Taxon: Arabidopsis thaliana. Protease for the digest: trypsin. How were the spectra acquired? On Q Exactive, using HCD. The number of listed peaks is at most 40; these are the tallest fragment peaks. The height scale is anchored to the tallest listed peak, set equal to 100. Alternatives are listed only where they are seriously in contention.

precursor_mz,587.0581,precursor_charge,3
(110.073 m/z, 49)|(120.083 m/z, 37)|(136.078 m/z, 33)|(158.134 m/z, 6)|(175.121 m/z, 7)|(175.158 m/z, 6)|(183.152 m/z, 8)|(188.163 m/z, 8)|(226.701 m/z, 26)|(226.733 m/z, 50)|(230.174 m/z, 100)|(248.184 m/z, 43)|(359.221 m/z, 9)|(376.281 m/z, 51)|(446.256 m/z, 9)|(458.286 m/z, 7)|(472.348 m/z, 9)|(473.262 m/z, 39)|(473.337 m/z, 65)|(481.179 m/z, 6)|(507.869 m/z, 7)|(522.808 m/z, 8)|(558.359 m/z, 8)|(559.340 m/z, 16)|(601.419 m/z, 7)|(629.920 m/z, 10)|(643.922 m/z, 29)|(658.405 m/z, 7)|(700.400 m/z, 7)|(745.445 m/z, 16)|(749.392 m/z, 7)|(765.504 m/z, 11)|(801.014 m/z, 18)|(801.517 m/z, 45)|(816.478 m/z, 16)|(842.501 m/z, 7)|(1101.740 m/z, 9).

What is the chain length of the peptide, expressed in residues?
Length: 10 residues.

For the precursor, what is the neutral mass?
Computed: 1758.152 Da. Method: (m/z − 1.00728) × 3.

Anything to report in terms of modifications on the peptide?
Yes, as follows: a TMT 6/10/11-plex tag on the N-terminus, a TMT 6/10/11-plex tag on K8 and a TMT 6/10/11-plex tag on K10.

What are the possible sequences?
{"[TMT6plex]-ESIVSALK[TMT6plex]PK[TMT6plex]": "99%"}

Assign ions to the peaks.
- y_1, 376.281
- y_2, 473.337
- y_4++, 472.348
- y_5++, 507.869
- b_1, 359.221
- b_2, 446.256
- b_3, 559.340
- b_4, 658.405
- b_5, 745.445
- b_6, 816.478
- b_8++, 643.922
- whole tag, 230.174

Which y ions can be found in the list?
y1, y2, y4 and y5.

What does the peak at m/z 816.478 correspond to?
The peak at m/z 816.478 is b_6: the first 6 residues (ESIVSA), charge 1+.